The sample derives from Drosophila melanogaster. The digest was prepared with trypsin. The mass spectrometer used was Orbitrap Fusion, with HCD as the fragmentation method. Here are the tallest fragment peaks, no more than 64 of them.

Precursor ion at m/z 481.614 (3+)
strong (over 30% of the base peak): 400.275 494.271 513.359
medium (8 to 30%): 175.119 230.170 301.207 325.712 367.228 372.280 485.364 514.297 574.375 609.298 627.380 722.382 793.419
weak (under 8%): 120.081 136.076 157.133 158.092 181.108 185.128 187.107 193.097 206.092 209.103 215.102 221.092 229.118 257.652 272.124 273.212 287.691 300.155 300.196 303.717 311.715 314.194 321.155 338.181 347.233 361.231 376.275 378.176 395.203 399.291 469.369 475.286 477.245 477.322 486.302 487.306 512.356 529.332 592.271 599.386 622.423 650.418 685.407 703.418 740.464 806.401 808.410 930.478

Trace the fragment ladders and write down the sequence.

The neutral mass calculated from the precursor m/z 481.614 and charge 3+ is 1441.820 Da.

The y ions, taken from the C-terminus, build up from water plus a proton (19.018):
y1 175.119: +156.101 = R
y2 338.181: +163.062 = Y
y3 395.203: +57.022 = G
y4 494.271: +99.068 = V
y5 609.298: +115.027 = D
y6 722.382: +113.084 = L/I
y7 793.419: +71.037 = A
y8 930.478: +137.059 = H
Whole peptide (MH+) minus the last y ion: 512.35 = a gap of unknown composition

The b series is read from the N-terminus and starts from a proton (1.007):
b1 301.207: +300.200 = A with the terminal +229.16
b2 400.275: +99.068 = V
b3 513.359: +113.084 = L/I
b4 650.418: +137.059 = H

The spectrum matches (+229.16)-AVLHAIDVGYR, whose calculated mass is 1441.824 Da. Note that the steps do not separate L from I.

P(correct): 0.99
Labelled peaks: 136.076 -> immonium Y | 157.133 -> internal-AI-CO | 158.092 -> y1-NH3 | 175.119 -> y1 | 181.108 -> internal-HA-CO | 185.128 -> internal-AI | 187.107 -> internal-DV-CO | 193.097 -> internal-GY-CO | 209.103 -> internal-HA | 215.102 -> internal-DV | 221.092 -> internal-GY | 229.118 -> internal-ID | 230.170 -> intact tag | 272.124 -> internal-DVG | 273.212 -> a1 | 300.155 -> internal-AID | 301.207 -> b1 | 321.155 -> y2-NH3 | 325.712 -> b4(2+) | 338.181 -> y2 | 361.231 -> b5(2+) | 372.280 -> a2 | 378.176 -> y3-NH3 | 395.203 -> y3 | 400.275 -> b2 | 475.286 -> b7(2+) | 477.245 -> y4-NH3 | 485.364 -> a3 | 494.271 -> y4 | 513.359 -> b3 | 592.271 -> y5-NH3 | 609.298 -> y5 | 622.423 -> a4 | 650.418 -> b4 | 722.382 -> y6 | 793.419 -> y7 | 930.478 -> y8
Probably mixed in: (+229.16)-HFLIEPTK(+229.16)/3 at m/z 481.63, with 376.275 -> y1 | 477.322 -> y2 | 514.297 -> b2 | 574.375 -> y3 | 627.380 -> b3 | 703.418 -> y4 | 740.464 -> b4